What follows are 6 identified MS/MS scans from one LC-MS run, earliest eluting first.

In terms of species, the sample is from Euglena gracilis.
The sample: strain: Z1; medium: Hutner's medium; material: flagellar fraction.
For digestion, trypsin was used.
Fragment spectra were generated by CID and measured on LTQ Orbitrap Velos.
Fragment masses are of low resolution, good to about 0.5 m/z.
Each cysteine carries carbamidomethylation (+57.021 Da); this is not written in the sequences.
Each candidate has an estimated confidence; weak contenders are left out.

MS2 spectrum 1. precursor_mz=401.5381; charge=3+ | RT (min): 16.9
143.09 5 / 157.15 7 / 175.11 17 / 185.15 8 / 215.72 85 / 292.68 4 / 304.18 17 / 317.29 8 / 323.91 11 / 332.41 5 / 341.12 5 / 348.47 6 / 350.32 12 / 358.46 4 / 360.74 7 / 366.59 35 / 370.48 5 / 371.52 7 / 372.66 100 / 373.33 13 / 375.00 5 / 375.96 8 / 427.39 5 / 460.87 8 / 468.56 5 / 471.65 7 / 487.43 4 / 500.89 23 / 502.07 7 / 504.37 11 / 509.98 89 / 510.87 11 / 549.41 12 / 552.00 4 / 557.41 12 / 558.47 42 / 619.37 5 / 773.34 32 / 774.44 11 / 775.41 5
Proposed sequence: SPGKVDDTVER, probability 0.99
Chemical formula: C49H83N15O20 | Observed mass: 1201.592 Da
Peak identities:
175.11: y1
304.18: y2
504.37: y4
619.37: y5
509.98: y9^2
558.47: y10^2
372.66: y10^3
185.15: b2
292.68: b6^2
350.32: b7^2
500.89: y9-H2O^2
549.41: y10-H2O^2

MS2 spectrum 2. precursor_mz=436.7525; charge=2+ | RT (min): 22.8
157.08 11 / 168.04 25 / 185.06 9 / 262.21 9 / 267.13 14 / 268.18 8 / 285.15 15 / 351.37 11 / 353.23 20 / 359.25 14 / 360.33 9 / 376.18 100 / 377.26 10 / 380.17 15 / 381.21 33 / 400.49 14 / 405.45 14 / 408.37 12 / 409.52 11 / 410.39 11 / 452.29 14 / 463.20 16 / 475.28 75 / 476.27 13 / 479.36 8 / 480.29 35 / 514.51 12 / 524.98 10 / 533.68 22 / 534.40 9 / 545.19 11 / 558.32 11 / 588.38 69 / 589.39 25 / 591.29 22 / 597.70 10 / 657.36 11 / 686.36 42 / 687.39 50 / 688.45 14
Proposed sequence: QGVLVNSR, probability 0.99
Chemical formula: C36H65N13O12 | Observed mass: 871.490 Da
Peak identities:
262.21: y2
376.18: y3
475.28: y4
588.38: y5
687.39: y6
285.15: b3
157.08: y1-H2O
168.04: b2-H2O
267.13: b3-H2O
380.17: b4-H2O
381.21: b4-NH3
479.36: b5-H2O
480.29: b5-NH3
377.26: y3 iso1
476.27: y4 iso1
589.39: y5 iso1
688.45: y6 iso1

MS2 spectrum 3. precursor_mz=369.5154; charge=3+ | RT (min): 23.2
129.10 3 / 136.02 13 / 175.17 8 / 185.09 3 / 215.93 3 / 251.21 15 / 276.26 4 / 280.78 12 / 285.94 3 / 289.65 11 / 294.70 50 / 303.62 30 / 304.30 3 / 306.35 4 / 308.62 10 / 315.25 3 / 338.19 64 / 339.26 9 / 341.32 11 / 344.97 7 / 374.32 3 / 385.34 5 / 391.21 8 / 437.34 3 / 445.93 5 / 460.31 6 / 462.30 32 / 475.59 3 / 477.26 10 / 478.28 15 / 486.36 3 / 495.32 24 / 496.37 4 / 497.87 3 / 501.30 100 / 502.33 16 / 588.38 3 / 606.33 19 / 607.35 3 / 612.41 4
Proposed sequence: KFDSQYYR, probability 0.99
Chemical formula: C51H71N13O15 | Observed mass: 1105.524 Da
Peak identities:
175.17: y1
338.19: y2
501.30: y3
251.21: y3^2
315.25: y4^2
276.26: b2
391.21: b3
478.28: b4
606.33: b5
303.62: b5^2
385.34: b6^2
294.70: b5-H2O^2
136.02: immonium Y
502.33: y3 iso1
607.35: b5 iso1

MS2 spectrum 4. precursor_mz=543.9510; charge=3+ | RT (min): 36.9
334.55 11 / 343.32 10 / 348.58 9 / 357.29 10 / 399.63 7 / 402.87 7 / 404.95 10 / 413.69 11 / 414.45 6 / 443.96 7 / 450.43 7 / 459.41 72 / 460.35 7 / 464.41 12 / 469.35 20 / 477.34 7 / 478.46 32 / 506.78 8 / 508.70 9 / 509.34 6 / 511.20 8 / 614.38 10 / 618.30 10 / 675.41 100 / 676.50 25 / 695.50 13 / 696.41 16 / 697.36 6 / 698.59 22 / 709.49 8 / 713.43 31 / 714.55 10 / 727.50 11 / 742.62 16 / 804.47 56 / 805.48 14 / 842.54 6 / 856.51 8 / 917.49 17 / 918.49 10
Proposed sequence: QKDELVLEGNDIEK, probability 0.90
Chemical formula: C69H116N18O27 | Observed mass: 1628.831 Da
Peak identities:
618.30: y5
675.41: y6
804.47: y7
402.87: y7^2
917.49: y8
459.41: y8^2
508.70: y9^2
614.38: b5
713.43: b6
357.29: b6^2
413.69: b7^2
478.46: b8^2
506.78: b9^2
450.43: y8-H2O^2
695.50: b6-H2O
696.41: b6-NH3
404.95: b7-H2O^2
469.35: b8-H2O^2
742.62: b13^2 or y13-H2O^2
676.50: y6 iso1
697.36: b6-NH3 iso1
714.55: b6 iso1
805.48: y7 iso1
918.49: y8 iso1

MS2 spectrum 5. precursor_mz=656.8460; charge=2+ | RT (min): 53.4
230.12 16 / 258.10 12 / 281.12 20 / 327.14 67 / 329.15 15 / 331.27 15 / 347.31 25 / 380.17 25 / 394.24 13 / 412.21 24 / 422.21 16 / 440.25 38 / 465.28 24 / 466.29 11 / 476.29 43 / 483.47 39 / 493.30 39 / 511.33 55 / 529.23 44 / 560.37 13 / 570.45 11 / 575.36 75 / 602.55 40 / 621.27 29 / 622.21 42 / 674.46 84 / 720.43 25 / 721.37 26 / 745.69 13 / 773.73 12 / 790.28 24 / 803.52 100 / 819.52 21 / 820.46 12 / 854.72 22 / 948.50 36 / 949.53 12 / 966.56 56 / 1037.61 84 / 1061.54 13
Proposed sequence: QFAYEVVELSK, probability 0.99
Chemical formula: C61H93N13O19 | Observed mass: 1311.677 Da
Peak identities:
476.29: y4
575.36: y5
674.46: y6
803.52: y7
966.56: y8
1037.61: y9
258.10: b2-H2O
329.15: b3-H2O
493.30: b4-NH3
621.27: b5-H2O
720.43: b6-H2O
721.37: b6-NH3
819.52: b7-H2O
948.50: b8-H2O
1061.54: b9-H2O
347.31: y3 or b3

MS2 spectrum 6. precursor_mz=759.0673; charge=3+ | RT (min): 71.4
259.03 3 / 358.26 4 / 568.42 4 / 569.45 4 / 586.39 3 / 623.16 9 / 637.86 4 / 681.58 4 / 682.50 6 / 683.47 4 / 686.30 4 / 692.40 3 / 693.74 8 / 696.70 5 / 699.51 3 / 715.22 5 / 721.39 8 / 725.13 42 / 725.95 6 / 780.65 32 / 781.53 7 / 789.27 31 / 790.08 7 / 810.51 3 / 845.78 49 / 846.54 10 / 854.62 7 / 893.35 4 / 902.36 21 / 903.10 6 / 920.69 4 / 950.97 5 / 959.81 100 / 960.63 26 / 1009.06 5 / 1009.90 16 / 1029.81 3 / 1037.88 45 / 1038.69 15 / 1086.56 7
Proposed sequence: NSGVDLIQGFGSFVDAHTVAIK, probability 0.90
Chemical formula: C102H159N27O32 | Observed mass: 2274.180 Da
Peak identities:
854.62: y8
623.16: y12^2
696.70: y13^2
725.13: y14^2
789.27: y15^2
845.78: y16^2
902.36: y17^2
959.81: y18^2
1037.88: y20^2
259.03: b3
358.26: b4
586.39: b6
699.51: b7